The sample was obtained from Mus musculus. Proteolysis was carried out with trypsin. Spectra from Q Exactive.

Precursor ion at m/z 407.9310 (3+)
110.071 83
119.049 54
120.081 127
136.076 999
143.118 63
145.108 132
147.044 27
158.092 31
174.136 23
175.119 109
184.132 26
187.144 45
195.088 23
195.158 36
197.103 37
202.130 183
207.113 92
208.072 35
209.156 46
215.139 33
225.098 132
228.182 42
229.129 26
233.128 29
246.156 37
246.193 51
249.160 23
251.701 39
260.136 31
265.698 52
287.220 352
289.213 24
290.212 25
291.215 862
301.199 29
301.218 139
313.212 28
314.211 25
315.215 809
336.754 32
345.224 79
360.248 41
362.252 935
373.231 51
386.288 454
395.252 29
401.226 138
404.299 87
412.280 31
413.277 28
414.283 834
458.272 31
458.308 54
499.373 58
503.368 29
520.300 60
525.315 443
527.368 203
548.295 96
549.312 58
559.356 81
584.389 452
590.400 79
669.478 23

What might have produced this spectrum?
- (itraq4)-GLVLGIYAK(itraq4): 0.99

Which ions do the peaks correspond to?
- y1, 291.215
- y2, 362.252
- y3, 525.315
- b1, 202.130
- b2, 315.215
- b3, 414.283
- b4, 527.368
- b5, 584.389
- y2-17, 345.224
- a1, 174.136
- a2, 287.220
- a3, 386.288
- a4, 499.373
- imm(Y), 136.076
- tag ion, 145.108

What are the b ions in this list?
b1, b2, b3, b4 and b5.

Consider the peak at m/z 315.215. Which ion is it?
The ion b2 gives the peak at m/z 315.215; it corresponds to the first 2 residues (GL), charge 1+.